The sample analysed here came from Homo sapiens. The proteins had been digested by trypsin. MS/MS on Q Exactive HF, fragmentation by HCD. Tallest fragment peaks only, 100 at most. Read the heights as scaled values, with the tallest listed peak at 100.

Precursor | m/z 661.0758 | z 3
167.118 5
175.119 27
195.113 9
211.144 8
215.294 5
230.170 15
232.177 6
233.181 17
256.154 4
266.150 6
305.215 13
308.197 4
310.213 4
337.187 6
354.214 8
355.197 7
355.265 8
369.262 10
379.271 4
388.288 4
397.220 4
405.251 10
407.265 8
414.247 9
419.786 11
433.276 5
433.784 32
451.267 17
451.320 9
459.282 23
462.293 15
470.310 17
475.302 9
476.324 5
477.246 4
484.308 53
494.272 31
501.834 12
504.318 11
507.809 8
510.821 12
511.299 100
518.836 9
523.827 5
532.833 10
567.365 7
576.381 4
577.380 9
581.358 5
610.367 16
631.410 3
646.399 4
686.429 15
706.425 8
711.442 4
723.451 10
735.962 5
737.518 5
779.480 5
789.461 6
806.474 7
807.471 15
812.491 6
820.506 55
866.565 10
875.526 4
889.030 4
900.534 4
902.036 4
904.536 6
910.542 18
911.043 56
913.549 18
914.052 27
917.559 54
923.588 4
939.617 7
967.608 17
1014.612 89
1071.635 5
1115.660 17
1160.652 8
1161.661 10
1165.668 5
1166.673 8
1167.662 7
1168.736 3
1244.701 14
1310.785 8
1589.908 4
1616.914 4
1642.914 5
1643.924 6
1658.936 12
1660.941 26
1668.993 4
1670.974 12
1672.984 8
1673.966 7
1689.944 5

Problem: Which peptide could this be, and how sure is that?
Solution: [TMTpro]-K[TMTpro]ETPPPLVPPAAR - 99%

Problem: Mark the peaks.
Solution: 175.119 y1, 414.247 y4, 511.299 y5, 256.154 y5^2+, 610.367 y6, 723.451 y7, 820.506 y8, 917.559 y9, 459.282 y9^2+, 1014.612 y10, 507.809 y10^2+, 1115.660 y11, 1244.701 y12, 737.518 b1, 369.262 b1^2+, 866.565 b2, 433.784 b2^2+, 967.608 b3, 484.308 b3^2+, 532.833 b4^2+, 581.358 b5^2+, 686.429 b7^2+, 735.962 b8^2+, 397.220 y4-NH3, 494.272 y5-NH3, 706.425 y7-NH3, 900.534 y9-NH3, 475.302 b3-H2O^2+, 523.827 b4-H2O^2+, 939.617 a3, 167.118 internal-PP-CO, 195.113 internal-PP, 211.144 internal-PL, 266.150 internal-PPA, 308.197 internal-PPL, 310.213 internal-PLV, 337.187 internal-PPAA, 405.251 internal-PPPL, 407.265 internal-PPLV, 504.318 internal-PPPLV, 305.215 intact tag

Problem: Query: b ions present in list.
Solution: b1, b2, b3, b4, b5, b7 and b8.

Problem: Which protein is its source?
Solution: Methylosome protein WDR77 (WDR77, Q9BQA1), residues 3 to 15.

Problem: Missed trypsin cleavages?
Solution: 1, after K1.

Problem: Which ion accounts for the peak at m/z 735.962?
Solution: The ion b8^2+ gives the peak at m/z 735.962; it corresponds to the first 8 residues (KETPPPLV), charge 2+.